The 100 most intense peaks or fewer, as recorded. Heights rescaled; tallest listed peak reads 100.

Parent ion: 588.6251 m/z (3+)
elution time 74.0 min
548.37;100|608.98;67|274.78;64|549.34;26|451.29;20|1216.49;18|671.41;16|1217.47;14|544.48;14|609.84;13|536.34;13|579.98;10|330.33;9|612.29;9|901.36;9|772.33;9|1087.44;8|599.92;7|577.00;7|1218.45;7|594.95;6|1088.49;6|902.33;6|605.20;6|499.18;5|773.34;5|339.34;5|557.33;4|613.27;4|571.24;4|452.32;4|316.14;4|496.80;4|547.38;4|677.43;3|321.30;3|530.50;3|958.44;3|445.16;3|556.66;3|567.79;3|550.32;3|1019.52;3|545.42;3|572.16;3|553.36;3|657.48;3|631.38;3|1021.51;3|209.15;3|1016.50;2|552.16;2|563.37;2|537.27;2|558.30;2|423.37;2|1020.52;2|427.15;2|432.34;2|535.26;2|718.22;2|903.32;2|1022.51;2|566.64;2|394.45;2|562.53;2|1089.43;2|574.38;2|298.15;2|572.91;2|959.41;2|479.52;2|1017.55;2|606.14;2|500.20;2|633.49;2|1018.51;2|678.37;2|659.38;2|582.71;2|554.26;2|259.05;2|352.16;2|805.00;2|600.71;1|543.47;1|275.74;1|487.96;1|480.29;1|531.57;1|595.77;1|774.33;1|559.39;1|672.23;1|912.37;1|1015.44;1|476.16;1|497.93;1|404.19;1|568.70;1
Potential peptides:
- DHVFLC(+57.02)EGEEPK(+304.21) (99%)
Modified residues: carbamidomethylation on C6 and a TMTpro tag on K12
Molecular formula: C71[13C]7H119N17[15N]2O25S
Monoisotopic mass: 1762.8521 Da
Explained intensity: 66%
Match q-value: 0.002
Organism: Homo sapiens
Observed mass: 1762.853 Da
Fragment annotation: y2++ = 274.78, y3++ = 339.34, y1 = 451.29, y1 isotope = 452.32, y6++ = 496.80, b4 = 499.18, b4 isotope = 500.20, b9++ = 544.48, y2 = 548.37, y2 isotope = 549.34, y7-H2O++ = 567.79, y7++ = 577.00, b10++ = 608.98, b5 = 612.29, b5 isotope = 613.27, b11++ = 657.48, y3 = 677.43, y3 isotope = 678.37, b6 = 772.33, b6 isotope = 773.34, b7 = 901.36, b7 isotope = 902.33, b8 = 958.44, b8 isotope = 959.41, b9 = 1087.44, b9 isotope = 1088.49, b10 = 1216.49, b10 isotope = 1217.47

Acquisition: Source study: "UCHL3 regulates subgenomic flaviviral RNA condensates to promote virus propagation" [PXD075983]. The analysed material came from Homo sapiens. Experimental condition: strain: HEK293; material: streptavidin pulldown of cell lysate; extract: biotinylated proteins (BASU proximity labelling, streptavidin enrichment); mixed conditions: ZIKV sfRNA-BoxB or control RNA motif, Zika virus or mock infection. Enzyme: trypsin. Acquisition details: instrument Q Exactive HF, fragmentation CID. Fragments were measured at unit resolution, so match them within 0.5 m/z.